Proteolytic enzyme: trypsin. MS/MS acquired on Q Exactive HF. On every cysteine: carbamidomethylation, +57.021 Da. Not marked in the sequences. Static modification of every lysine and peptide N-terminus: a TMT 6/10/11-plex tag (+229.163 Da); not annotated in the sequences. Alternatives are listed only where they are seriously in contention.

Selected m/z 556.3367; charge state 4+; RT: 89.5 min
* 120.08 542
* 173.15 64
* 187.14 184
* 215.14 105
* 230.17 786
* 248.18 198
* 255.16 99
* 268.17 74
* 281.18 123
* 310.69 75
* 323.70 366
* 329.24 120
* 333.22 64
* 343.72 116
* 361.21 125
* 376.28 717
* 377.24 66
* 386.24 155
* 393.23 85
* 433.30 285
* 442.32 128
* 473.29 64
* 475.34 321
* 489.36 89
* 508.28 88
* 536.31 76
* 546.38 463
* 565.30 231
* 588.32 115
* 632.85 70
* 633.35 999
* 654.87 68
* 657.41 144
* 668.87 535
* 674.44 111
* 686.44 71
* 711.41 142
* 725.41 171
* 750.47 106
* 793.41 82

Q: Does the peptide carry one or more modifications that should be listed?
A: No, none to report.

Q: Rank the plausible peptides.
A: MFGIDKDAIVQAVK, probability 99%

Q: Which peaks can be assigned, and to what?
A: 120.08 F immonium; 230.17 whole tag; 333.22 a1; 361.21 b1; 376.28 y1; 473.29 DK internal; 475.34 y2; 508.28 b2; 546.38 y3; 565.30 b3; 588.32 DKD internal; 633.35 b7++; 657.41 y4-NH3; 668.87 b8++; 674.44 y4; 725.41 b9++; 793.41 b5

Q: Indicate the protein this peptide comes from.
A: Transketolase (Tkt, P40142), residues 604 to 617.

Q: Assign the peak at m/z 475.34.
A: The peak at m/z 475.34 comes from y2, that is, the last 2 residues (VK), charge 1+.

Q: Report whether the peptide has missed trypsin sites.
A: Total missed: 1 (after K6).